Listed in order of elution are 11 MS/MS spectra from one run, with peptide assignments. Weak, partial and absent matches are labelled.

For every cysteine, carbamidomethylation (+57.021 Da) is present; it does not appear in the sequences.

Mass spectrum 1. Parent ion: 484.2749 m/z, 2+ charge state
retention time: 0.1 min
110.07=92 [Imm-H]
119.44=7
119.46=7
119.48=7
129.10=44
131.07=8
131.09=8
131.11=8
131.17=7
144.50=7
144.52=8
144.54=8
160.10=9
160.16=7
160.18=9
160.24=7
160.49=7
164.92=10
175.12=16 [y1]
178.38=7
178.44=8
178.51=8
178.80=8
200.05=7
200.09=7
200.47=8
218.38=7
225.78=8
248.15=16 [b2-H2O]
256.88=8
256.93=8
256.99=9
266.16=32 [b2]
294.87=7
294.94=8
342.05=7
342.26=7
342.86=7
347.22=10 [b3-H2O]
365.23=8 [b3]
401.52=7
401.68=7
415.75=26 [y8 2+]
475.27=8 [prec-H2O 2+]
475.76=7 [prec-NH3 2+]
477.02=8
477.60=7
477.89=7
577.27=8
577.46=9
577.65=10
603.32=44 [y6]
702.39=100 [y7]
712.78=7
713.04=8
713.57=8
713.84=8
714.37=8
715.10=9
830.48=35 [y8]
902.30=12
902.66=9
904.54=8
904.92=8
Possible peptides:
* HKVNGSVAR | 0.65
* another sequence or form | 0.35
Precursor neutral mass: 966.535 Da

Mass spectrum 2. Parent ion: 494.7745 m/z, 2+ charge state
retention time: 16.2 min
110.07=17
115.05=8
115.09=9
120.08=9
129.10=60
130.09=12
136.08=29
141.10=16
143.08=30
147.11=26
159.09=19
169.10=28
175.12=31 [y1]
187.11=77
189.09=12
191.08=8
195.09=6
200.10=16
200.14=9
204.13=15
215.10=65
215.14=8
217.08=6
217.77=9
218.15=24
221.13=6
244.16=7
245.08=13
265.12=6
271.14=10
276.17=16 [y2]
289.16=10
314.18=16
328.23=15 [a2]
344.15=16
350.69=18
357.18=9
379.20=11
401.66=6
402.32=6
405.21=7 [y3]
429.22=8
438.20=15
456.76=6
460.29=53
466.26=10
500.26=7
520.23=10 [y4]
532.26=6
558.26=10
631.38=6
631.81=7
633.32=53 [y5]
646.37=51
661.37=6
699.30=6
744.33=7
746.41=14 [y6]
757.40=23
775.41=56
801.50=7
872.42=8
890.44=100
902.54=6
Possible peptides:
* K(gg)ILDETR | 0.90
Calculated monoisotopic mass: 987.5349 Da
Share of listed intensity explained: 12%
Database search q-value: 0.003
Precursor neutral mass: 987.534 Da

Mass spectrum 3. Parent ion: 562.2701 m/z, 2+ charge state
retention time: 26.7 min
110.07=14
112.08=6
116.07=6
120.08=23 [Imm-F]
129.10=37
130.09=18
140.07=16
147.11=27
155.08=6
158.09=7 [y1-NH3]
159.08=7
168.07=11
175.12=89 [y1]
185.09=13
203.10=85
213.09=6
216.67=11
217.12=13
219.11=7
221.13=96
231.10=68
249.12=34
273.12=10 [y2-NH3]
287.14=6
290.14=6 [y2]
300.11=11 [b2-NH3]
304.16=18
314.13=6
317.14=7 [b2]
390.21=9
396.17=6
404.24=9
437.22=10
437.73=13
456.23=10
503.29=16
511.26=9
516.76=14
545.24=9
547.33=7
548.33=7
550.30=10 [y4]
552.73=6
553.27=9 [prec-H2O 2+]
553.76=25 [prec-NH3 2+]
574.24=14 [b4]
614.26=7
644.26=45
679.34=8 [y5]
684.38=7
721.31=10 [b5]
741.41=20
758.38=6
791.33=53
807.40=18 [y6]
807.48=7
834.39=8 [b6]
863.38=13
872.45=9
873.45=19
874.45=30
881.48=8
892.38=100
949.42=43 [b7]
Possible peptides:
* CRQEFLDR | 0.99
Calculated monoisotopic mass: 1122.5240 Da
Share of listed intensity explained: 24%
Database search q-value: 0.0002
Precursor neutral mass: 1122.526 Da

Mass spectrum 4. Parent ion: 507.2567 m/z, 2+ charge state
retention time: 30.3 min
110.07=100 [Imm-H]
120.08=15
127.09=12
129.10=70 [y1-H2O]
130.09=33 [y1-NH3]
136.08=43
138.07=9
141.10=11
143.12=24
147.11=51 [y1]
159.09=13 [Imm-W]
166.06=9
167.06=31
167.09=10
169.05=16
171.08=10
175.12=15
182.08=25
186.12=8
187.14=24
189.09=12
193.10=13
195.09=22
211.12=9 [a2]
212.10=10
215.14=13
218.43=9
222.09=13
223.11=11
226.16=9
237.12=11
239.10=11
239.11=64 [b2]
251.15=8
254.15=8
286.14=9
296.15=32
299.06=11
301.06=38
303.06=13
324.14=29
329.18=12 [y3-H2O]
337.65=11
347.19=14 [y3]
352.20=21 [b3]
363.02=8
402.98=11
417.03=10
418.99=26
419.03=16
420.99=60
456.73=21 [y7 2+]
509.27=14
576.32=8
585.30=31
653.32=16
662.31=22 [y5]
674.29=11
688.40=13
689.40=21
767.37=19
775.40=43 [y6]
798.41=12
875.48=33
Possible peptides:
* THLWEAEK | 0.80
* another sequence or form | 0.20
Precursor neutral mass: 1012.499 Da

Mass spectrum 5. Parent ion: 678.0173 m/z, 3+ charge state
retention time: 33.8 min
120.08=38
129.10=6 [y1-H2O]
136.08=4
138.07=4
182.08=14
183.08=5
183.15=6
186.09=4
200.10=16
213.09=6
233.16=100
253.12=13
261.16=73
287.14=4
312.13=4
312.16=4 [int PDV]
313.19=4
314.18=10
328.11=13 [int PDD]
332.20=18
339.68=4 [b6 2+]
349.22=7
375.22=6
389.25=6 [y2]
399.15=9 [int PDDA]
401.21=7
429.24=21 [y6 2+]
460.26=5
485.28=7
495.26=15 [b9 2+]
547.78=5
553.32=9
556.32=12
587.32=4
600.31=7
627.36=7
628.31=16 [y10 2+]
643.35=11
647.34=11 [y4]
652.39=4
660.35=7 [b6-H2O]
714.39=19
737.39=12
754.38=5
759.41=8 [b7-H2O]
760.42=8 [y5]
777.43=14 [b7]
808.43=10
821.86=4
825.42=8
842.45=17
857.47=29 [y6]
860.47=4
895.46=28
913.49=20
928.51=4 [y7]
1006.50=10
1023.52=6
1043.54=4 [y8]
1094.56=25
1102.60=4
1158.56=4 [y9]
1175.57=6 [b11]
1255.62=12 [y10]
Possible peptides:
* KHTPDVVPDDAPIEEK(gg)K | 0.90
* KHTPDVVPDDAPIEEKK(gg) | 0.05
Calculated monoisotopic mass: 2031.0273 Da
Share of listed intensity explained: 26%
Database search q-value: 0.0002
Precursor neutral mass: 2031.030 Da

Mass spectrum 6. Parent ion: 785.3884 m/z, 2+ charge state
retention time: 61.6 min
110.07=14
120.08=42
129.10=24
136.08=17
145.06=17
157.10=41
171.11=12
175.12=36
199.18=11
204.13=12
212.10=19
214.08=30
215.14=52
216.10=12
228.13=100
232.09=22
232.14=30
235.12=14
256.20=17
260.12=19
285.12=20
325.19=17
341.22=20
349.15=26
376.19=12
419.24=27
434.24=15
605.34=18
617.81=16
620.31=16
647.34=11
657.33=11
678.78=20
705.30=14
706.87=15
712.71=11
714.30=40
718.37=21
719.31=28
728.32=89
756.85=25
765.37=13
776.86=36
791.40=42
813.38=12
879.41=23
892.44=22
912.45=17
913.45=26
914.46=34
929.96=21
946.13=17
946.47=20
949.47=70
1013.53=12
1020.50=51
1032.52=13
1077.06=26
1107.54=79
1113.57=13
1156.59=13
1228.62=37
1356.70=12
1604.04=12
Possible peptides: unknown
Precursor neutral mass: 1568.762 Da

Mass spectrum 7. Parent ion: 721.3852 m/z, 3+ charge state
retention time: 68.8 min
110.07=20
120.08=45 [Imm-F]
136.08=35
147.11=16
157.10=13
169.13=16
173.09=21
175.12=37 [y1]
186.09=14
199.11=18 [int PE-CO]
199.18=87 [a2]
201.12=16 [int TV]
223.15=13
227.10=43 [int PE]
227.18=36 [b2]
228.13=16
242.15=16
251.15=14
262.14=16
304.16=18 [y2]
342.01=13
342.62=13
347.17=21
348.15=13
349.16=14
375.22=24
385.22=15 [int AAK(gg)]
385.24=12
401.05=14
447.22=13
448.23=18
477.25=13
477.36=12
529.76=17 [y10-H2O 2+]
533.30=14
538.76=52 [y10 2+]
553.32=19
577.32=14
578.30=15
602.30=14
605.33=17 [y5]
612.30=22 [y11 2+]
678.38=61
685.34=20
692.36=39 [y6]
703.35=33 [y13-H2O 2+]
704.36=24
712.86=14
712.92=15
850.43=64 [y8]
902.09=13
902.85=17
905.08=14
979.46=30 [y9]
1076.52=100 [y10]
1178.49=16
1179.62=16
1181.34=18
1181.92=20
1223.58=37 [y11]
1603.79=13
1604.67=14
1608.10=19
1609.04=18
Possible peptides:
* ILAAK(gg)QTVFPESASSTLER | 0.98
Calculated monoisotopic mass: 2161.1379 Da
Share of listed intensity explained: 48%
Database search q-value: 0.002
Precursor neutral mass: 2161.134 Da

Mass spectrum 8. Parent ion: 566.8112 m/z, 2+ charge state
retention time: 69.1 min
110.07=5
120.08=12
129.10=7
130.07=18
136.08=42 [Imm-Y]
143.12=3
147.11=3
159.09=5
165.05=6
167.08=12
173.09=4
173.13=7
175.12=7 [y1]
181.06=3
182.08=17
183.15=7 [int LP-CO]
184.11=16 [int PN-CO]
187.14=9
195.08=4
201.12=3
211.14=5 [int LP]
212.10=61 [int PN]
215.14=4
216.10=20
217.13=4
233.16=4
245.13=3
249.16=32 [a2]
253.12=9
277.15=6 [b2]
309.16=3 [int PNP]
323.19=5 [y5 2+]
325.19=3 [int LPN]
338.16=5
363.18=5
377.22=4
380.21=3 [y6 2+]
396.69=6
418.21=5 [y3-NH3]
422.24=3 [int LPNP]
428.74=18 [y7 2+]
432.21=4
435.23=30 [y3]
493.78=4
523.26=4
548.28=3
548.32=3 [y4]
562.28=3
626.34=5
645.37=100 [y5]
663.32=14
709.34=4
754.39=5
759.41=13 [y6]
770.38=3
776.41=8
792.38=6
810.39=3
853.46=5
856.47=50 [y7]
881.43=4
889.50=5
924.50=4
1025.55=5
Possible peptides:
* YLPNPIPYR | 0.95
Calculated monoisotopic mass: 1131.6077 Da
Share of listed intensity explained: 60%
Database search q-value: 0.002
Precursor neutral mass: 1131.608 Da

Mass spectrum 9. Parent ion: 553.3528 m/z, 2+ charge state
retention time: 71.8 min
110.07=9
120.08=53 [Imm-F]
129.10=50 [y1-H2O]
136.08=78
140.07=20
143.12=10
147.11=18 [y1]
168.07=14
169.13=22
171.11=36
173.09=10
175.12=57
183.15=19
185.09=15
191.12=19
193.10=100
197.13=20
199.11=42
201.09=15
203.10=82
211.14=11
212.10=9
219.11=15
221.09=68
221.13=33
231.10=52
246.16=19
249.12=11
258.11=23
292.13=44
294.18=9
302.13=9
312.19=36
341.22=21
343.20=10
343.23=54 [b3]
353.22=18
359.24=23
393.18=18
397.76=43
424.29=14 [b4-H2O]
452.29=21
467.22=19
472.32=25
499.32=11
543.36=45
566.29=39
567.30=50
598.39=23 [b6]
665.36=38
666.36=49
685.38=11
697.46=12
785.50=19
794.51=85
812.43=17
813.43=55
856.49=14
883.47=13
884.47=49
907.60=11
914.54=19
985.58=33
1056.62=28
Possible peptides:
* KITVVGFTLK | 0.30
* another sequence or form | 0.70
Precursor neutral mass: 1104.691 Da
Likely also present: GYAFVVYER, 2+, precursor 552.28. Ions: 175.12 is y1, 221.09 is b2, 292.13 is b3, 467.22 is y3, 566.29 is y4, 665.36 is y5, 812.43 is y6, 883.47 is y7

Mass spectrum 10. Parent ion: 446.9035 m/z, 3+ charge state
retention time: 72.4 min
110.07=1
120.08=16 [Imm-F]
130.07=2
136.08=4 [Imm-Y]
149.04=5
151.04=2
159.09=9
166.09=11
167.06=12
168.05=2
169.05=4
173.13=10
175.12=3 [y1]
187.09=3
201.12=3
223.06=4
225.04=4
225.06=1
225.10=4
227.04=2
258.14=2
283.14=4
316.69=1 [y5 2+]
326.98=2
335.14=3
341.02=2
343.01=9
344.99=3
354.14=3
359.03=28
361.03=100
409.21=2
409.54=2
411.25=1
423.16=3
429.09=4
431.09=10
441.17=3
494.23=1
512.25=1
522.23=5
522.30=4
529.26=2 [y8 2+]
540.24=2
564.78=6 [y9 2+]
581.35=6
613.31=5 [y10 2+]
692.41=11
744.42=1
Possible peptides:
* IPAFYDRFPGR | 0.85
* another sequence or form | 0.15
Calculated monoisotopic mass: 1337.6881 Da
Share of listed intensity explained: 11%
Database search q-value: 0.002
Precursor neutral mass: 1337.689 Da

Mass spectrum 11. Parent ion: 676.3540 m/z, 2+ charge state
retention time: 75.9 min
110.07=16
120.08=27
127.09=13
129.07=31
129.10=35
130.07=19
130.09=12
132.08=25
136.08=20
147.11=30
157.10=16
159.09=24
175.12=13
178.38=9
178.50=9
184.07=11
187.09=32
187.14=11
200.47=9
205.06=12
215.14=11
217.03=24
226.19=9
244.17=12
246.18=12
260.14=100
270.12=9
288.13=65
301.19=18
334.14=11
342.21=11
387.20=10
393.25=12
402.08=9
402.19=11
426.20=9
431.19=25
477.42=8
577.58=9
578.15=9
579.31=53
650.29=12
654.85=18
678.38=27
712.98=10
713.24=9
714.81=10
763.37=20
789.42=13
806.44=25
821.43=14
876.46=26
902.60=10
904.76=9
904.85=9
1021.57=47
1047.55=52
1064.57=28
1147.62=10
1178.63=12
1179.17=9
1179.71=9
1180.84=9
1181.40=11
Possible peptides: no reliable match
Precursor neutral mass: 1350.693 Da

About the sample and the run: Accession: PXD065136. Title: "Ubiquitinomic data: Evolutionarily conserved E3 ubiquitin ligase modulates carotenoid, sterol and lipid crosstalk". Sample origin: Phaffia rhodozyma. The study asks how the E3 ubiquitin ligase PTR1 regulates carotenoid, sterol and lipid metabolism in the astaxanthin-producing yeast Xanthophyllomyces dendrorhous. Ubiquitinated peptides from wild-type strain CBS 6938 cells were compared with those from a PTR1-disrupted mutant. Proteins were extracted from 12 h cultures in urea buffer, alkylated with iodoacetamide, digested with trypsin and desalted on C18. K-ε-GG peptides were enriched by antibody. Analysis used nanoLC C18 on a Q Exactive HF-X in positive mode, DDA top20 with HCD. Experimental condition: strain: CBS 6938; genotype: wild type; material: cells; time: 12 h culture; extract: K-ε-GG ubiquitin remnant peptide enrichment. Digestion: trypsin. MS2 spectra: HCD, acquired on Q Exactive HF-X.